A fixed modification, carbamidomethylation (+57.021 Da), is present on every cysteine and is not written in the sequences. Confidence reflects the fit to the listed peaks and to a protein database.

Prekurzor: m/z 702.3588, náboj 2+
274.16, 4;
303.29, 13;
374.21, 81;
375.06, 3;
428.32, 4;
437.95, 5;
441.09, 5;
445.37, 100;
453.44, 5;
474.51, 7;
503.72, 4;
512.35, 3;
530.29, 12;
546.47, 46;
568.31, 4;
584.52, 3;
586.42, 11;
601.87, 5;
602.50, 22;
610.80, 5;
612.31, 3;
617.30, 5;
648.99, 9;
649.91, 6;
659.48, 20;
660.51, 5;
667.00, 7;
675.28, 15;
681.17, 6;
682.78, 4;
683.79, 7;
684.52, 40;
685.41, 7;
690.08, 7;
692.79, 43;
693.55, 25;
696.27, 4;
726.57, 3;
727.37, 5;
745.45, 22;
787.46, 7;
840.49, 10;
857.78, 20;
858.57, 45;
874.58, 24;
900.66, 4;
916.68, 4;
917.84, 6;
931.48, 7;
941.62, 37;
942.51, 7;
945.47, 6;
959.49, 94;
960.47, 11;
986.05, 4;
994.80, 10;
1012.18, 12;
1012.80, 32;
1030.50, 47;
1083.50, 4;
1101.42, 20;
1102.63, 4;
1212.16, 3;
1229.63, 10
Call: TVEEASQLTAAQR
Est. probability: 0.99
Backbone bonds with an ion: 10 of 12; Stretches of unproven order: T1-V2
Fragment matches:
274.16, 4 <unassigned>;
303.29, 13 <y2>;
374.21, 81 <y3>;
375.06, 3 <y3 13C>;
428.32, 4 <y4-NH3>;
437.95, 5 <y8++>;
441.09, 5 <unassigned>;
445.37, 100 <y4>;
453.44, 5 <unassigned>;
474.51, 7 <unassigned>;
503.72, 4 <unassigned>;
512.35, 3 <b5-H2O>;
530.29, 12 <b5>;
546.47, 46 <y5>;
568.31, 4 <unassigned>;
584.52, 3 <unassigned>;
586.42, 11 <unassigned>;
601.87, 5 <unassigned>;
602.50, 22 <y11++>;
610.80, 5 <unassigned>;
612.31, 3 <unassigned>;
617.30, 5 <b6>;
648.99, 9 <unassigned>;
649.91, 6 <unassigned>;
659.48, 20 <y6>;
660.51, 5 <y6 13C>;
667.00, 7 <unassigned>;
675.28, 15 <unassigned>;
681.17, 6 <unassigned>;
682.78, 4 <unassigned>;
683.79, 7 <unassigned>;
684.52, 40 <unassigned>;
685.41, 7 <unassigned>;
690.08, 7 <unassigned>;
692.79, 43 <unassigned>;
693.55, 25 <unassigned>;
696.27, 4 <unassigned>;
726.57, 3 <unassigned>;
727.37, 5 <b7-H2O>;
745.45, 22 <b7>;
787.46, 7 <y7>;
840.49, 10 <b8-H2O>;
857.78, 20 <unassigned>;
858.57, 45 <b8>;
874.58, 24 <y8>;
900.66, 4 <unassigned>;
916.68, 4 <unassigned>;
917.84, 6 <unassigned>;
931.48, 7 <unassigned>;
941.62, 37 <b9-H2O>;
942.51, 7 <unassigned>;
945.47, 6 <y9>;
959.49, 94 <b9>;
960.47, 11 <b9 13C>;
986.05, 4 <unassigned>;
994.80, 10 <unassigned>;
1012.18, 12 <unassigned>;
1012.80, 32 <unassigned>;
1030.50, 47 <b10>;
1083.50, 4 <b11-H2O>;
1101.42, 20 <b11>;
1102.63, 4 <unassigned>;
1212.16, 3 <unassigned>;
1229.63, 10 <b12>

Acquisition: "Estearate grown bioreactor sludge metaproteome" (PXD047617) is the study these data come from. Sample conditions: organism: bioreactor sludge metagenome; material: anaerobic bioreactor sludge; extract: SDS-PAGE gel fraction, trypsin digest; method: nanoLC-MS/MS, LTQ-Orbitrap. Digestion protease: trypsin. The experiment used CID for fragmentation. Fragment m/z values are accurate only to about 0.5.